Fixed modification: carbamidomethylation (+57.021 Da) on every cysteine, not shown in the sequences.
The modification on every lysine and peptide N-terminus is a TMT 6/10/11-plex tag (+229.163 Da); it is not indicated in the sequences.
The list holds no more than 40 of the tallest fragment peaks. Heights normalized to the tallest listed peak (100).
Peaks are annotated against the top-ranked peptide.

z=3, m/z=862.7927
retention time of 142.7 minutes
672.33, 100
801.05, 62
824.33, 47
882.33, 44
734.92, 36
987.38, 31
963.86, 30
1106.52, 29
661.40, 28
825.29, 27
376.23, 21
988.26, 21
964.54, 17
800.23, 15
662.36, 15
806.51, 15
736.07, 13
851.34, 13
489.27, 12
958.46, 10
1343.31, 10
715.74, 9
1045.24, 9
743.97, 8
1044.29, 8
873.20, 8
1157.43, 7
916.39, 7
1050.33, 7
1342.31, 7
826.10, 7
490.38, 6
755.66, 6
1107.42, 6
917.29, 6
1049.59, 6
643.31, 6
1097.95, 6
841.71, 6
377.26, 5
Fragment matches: [(376.23, "y1+"), (377.26, "y1+ M+1"), (489.27, "y2+"), (643.31, "y4-H2O+"), (661.40, "y4+"), (662.36, "y4+ M+1"), (672.33, "b4+"), (715.74, "b11++"), (734.92, "b12-H2O++"), (800.23, "b13++"), (806.51, "y5-H2O+"), (824.33, "y5+"), (825.29, "y5+ M+1"), (882.33, "b14++"), (916.39, "b6+"), (958.46, "y15++"), (963.86, "b15++"), (987.38, "y6+"), (988.26, "y6+ M+1"), (1044.29, "b7+"), (1049.59, "b17++"), (1050.33, "y17++"), (1157.43, "y8+")]
Suggested sequence: EQGQPFQGQLSGLYYN(+0.98)GLK [strong]
Matched intensity: 70%; Precursor neutral mass: 2585.356 Da

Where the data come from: Species in the dataset: Homo sapiens and Mus musculus. Sample details: material: hippocampus; tmt channels: Ubqln2 knockout and wild type littermates mixed; method: TMT10-plex SPS-MS3, Orbitrap Fusion; fraction: 7. Protease: trypsin. Ions fragmented via CID. Low-resolution MS/MS; allow 0.5 m/z on fragment masses.